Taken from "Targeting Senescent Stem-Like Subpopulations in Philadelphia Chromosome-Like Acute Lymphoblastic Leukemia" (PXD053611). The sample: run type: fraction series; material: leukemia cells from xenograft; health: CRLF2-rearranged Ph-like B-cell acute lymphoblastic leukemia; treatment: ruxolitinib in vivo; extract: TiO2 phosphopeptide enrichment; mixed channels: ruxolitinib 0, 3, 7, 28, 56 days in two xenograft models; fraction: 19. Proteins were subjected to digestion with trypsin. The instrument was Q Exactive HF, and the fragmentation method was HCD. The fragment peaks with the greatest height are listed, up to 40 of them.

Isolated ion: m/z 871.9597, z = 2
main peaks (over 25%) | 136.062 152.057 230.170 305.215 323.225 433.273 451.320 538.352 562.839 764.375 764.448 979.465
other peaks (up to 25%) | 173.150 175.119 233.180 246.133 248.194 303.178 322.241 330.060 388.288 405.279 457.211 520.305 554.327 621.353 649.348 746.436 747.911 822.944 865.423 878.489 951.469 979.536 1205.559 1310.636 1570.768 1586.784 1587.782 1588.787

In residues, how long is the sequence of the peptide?
Residues: 10.

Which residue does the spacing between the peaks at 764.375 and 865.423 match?
The interval measures 101.048 and matches threonine (T), residue mass 101.048.

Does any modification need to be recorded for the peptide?
Yes, it is modified: a TMTpro tag on the N-terminus and a TMTpro tag on K10.

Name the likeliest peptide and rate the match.
[TMTpro]-QSEDTNPESK[TMTpro]
Reliability: almost certain
Other contenders: none in contention

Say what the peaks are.
451.320 y1+ | 538.352 y2+ | 764.448 y4+ | 878.489 y5+ | 979.536 y6+ | 1310.636 y9+ | 433.273 b1+ | 520.305 b2+ | 649.348 b3+ | 764.375 b4+ | 865.423 b5+ | 979.465 b6+ | 1205.559 b8+ | 746.436 y4-H2O+ | 405.279 a1+ | 621.353 a3+ | 951.469 a6+ | 305.215 intact tag

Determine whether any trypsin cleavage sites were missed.
It has none.

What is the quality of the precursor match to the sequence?
Expected m/z 871.9563; deviation +4.0 ppm.